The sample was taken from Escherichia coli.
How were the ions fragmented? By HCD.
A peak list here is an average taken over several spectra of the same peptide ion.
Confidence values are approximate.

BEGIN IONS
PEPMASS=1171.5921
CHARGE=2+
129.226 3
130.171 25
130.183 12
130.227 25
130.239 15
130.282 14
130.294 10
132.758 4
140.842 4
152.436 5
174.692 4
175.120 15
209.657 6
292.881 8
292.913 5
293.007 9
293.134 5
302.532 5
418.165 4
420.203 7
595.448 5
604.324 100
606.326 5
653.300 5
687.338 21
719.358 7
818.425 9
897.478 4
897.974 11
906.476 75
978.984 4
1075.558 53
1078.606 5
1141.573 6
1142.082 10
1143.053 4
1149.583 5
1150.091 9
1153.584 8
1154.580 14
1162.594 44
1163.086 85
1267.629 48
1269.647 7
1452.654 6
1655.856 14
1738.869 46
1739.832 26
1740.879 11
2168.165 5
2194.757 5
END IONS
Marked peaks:
  175.120 y_1
  420.203 y_3
  604.324 y_5
  719.358 y_6
  818.425 y_7
  1075.558 y_9
  1655.856 y_15
  906.476 y_16^2
  687.338 b_7
  1267.629 b_13
  1738.869 b_17
  897.478 y_16-H2O^2
  1162.594 precursor-H2O^2
  1163.086 precursor-NH3^2
Top candidate: IGGTSDRPAPISDKEVDAIMNR
Match confidence: highly likely, 90%
Modified residues: none
Calculated mass: 2341.1696 Da
Backbone bonds with an ion: 8 of 21
From protein: Transcription termination/antitermination protein NusG (nusG, P0AFG0)
Taxon: Escherichia coli
Order taken from the database: I1-D6, P8-D13, K14-E15, A18-I19, M20-N21